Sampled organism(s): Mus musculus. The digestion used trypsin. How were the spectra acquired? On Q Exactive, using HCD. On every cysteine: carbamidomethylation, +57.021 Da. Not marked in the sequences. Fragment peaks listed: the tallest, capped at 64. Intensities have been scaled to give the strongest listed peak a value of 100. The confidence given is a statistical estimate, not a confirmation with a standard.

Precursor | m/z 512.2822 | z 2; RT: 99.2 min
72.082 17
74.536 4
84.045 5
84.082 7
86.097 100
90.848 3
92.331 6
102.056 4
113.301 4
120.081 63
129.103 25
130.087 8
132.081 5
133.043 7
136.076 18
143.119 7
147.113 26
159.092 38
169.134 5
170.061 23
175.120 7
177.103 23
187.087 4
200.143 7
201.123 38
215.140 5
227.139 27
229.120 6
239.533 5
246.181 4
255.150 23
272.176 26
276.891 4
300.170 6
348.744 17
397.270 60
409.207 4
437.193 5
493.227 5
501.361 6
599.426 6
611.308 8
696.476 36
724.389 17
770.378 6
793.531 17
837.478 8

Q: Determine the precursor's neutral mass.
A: 1022.550 Da, which is the difference m/z − 1.00728 multiplied by 2.

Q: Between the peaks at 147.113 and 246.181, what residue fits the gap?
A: Between the peaks lies a gap of 99.068, matching valine (V), for which the residue mass is 99.068.

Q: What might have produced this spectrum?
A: WLLSDYVK (confidence 99%)

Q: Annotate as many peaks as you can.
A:
m/z 72.082: imm V
m/z 84.082: imm K-17
m/z 86.097: imm L/I
m/z 129.103: y1-18
m/z 130.087: y1-17
m/z 136.076: imm Y
m/z 147.113: y1
m/z 159.092: imm W
m/z 246.181: y2
m/z 272.176: a2
m/z 300.170: b2
m/z 611.308: y5
m/z 724.389: y6
m/z 837.478: y7

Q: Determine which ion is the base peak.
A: That peak, m/z 86.097, is imm L/I: the immonium ion of leucine or isoleucine.

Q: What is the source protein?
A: Cleavage and polyadenylation specificity factor subunit 3 (Cpsf3, Q9QXK7), residues 105 to 112.

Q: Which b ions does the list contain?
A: b2.